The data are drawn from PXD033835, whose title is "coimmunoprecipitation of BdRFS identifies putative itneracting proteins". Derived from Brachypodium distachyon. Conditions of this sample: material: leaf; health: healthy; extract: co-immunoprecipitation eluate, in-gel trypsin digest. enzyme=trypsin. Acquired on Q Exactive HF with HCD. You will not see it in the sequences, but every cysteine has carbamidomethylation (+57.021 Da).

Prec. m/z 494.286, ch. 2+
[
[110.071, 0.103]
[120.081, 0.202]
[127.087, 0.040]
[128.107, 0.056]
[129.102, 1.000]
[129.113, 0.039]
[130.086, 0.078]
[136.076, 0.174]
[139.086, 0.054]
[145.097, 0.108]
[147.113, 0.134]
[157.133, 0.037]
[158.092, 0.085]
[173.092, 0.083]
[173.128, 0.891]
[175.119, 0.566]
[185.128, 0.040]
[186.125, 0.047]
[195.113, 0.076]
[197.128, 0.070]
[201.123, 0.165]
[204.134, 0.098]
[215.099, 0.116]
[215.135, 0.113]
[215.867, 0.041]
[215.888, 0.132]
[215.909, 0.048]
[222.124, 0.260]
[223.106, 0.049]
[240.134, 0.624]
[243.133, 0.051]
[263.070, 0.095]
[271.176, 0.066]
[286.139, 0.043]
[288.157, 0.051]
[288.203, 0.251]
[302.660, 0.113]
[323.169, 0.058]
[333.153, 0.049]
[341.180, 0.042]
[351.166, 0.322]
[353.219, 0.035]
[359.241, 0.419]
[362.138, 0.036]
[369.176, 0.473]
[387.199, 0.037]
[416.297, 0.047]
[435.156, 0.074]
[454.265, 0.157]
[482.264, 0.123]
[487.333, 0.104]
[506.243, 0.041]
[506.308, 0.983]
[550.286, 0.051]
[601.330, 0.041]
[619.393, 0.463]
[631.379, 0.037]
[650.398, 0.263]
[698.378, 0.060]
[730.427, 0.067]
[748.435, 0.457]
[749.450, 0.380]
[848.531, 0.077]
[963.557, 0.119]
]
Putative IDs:
1. [Gln->pyro-Glu]-QKEIFALR, near certain
Mods: cyclisation to pyroglutamate on the N-terminus
Monoisotopic mass: 986.5549 Da
Matched intensity: 52%
Bond coverage: 6 of 7
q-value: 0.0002
Source protein: Succinate--CoA ligase [ADP-forming] subunit beta, mitochondrial (LOC100835038, I1IBP6)
Position in protein: 261-268
Protein's organism: Brachypodium distachyon
Matched peaks:
[
[110.071, 0.103] "?"
[120.081, 0.202] "imm. F"
[127.087, 0.040] "?"
[128.107, 0.056] "?"
[129.102, 1.000] "?"
[129.113, 0.039] "imm. R"
[130.086, 0.078] "?"
[136.076, 0.174] "?"
[139.086, 0.054] "?"
[145.097, 0.108] "?"
[147.113, 0.134] "?"
[157.133, 0.037] "internal-AL-28"
[158.092, 0.085] "y1-17"
[173.092, 0.083] "?"
[173.128, 0.891] "?"
[175.119, 0.566] "y1"
[185.128, 0.040] "internal-AL"
[186.125, 0.047] "?"
[195.113, 0.076] "?"
[197.128, 0.070] "?"
[201.123, 0.165] "?"
[204.134, 0.098] "?"
[215.099, 0.116] "?"
[215.135, 0.113] "?"
[215.867, 0.041] "?"
[215.888, 0.132] "?"
[215.909, 0.048] "?"
[222.124, 0.260] "b2-18"
[223.106, 0.049] "b2-17"
[240.134, 0.624] "b2"
[243.133, 0.051] "internal-EI"
[263.070, 0.095] "?"
[271.176, 0.066] "y2-17"
[286.139, 0.043] "?"
[288.157, 0.051] "?"
[288.203, 0.251] "y2"
[302.660, 0.113] "?"
[323.169, 0.058] "?"
[333.153, 0.049] "?"
[341.180, 0.042] "a3"
[351.166, 0.322] "b3-18"
[353.219, 0.035] "?"
[359.241, 0.419] "y3"
[362.138, 0.036] "?"
[369.176, 0.473] "b3"
[387.199, 0.037] "?"
[416.297, 0.047] "?"
[435.156, 0.074] "?"
[454.265, 0.157] "a4"
[482.264, 0.123] "b4"
[487.333, 0.104] "?"
[506.243, 0.041] "?"
[506.308, 0.983] "y4"
[550.286, 0.051] "?"
[601.330, 0.041] "?"
[619.393, 0.463] "y5"
[631.379, 0.037] "?"
[650.398, 0.263] "?"
[698.378, 0.060] "?"
[730.427, 0.067] "y6-18"
[748.435, 0.457] "y6"
[749.450, 0.380] "?"
[848.531, 0.077] "?"
[963.557, 0.119] "?"
]